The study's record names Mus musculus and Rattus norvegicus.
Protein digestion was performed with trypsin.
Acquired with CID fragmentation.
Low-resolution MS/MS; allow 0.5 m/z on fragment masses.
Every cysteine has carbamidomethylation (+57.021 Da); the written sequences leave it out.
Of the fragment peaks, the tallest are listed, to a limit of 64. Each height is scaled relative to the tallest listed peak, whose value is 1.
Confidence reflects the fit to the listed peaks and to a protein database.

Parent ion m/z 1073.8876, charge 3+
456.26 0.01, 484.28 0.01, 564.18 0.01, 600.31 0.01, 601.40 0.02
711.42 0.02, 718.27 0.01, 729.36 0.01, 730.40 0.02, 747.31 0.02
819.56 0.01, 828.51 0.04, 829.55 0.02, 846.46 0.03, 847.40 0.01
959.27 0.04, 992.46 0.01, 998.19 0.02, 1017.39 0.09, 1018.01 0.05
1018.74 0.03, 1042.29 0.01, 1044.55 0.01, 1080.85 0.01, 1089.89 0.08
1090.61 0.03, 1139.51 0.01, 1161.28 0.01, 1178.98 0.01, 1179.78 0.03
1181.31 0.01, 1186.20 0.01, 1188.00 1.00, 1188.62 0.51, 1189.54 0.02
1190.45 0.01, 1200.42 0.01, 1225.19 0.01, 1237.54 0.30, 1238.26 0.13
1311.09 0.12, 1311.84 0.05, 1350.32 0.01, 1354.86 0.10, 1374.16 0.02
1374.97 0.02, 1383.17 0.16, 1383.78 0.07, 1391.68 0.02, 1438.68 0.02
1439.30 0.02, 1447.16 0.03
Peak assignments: 1089.89 = y19^2, 1188.00 = y21^2, 1237.54 = y22^2, 1311.09 = y23^2, 1383.17 = y25^2, 1447.16 = y26^2, 747.31 = b7, 846.46 = b8, 730.40 = b7-17, 828.51 = b8-18, 829.55 = b8-18 13C, 847.40 = b8 13C
Top candidate: EVVQGSFVPVPSFWGLVNSAWNLCSVGKR
Chance of being right: 90%
Other contenders: n/a
Modified residues: only the fixed ones; Formula: C148H223N39O40S; Precursor mass error: +2.3 ppm; Intensity explained: 55%; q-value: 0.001; Order not shown by the fragments: E1-V3, G5-S6, P9-V10, P11-R29